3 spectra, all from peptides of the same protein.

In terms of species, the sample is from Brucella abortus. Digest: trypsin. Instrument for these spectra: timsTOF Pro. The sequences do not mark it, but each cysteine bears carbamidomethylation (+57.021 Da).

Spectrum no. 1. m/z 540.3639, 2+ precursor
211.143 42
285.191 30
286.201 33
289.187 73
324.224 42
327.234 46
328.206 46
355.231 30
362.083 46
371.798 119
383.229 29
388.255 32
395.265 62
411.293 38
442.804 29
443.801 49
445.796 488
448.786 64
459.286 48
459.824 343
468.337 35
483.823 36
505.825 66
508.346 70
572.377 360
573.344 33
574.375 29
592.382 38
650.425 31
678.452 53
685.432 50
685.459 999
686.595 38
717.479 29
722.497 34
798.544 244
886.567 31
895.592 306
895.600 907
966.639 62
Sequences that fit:
1) IAPILLAVAAK (very strong, 99%)
Assigned peaks: 289.19 y3 | 388.26 y4 | 459.29 y5 | 572.38 y6 | 685.46 y7 | 798.54 y8 | 895.60 y9 | 966.64 y10 | 483.82 y10++ | 395.27 b4 | 508.35 b5 | 211.14 internal PI | 355.23 internal LAVA | 411.29 internal ILLA

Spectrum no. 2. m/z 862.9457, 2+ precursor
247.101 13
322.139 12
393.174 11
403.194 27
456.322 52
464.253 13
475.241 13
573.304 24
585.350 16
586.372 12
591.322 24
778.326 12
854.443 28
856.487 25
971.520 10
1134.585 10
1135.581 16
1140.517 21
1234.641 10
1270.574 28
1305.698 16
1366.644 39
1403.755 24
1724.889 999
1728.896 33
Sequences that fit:
1) GYTVAVYDRDEPVLK (very strong, 99%)
Assigned peaks: 456.32 y4 | 585.35 y5 | 856.49 y7 | 971.52 y8 | 1134.59 y9 | 1403.76 y12 | 322.14 b3 | 591.32 b6 | 1140.52 b10 | 1366.64 b12 | 403.19 b4-H2O | 573.30 b6-H2O | 854.44 parent-NH3++ | 1724.89 parent

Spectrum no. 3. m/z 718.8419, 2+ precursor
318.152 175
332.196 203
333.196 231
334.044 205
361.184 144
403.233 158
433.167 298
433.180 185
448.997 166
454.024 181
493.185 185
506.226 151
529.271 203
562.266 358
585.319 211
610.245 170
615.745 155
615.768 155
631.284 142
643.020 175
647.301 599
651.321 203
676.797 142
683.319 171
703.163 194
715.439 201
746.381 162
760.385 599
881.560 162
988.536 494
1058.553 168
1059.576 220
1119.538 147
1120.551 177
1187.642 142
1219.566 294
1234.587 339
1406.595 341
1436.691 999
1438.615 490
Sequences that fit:
1) AM[Oxidation]VDMILDEAGQK (very strong, 98%)
Assigned peaks: 332.20 y3 | 403.23 y4 | 647.30 y6 | 760.39 y7 | 1119.54 y10 | 683.32 y12++ | 318.15 b3 | 433.18 b4 | 1436.69 parent | 493.19 internal M[Oxidation]VDM | 1120.55 y10 M+1

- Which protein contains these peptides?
  6-phosphogluconate dehydrogenase, decarboxylating (gnd, Q579X5).

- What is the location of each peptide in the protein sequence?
  GYTVAVYDRDEPVLK (26-40), IAPILLAVAAK (154-164), AMVDMILDEAGQK (250-262).

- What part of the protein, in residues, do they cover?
  39 out of 469 residues (8%).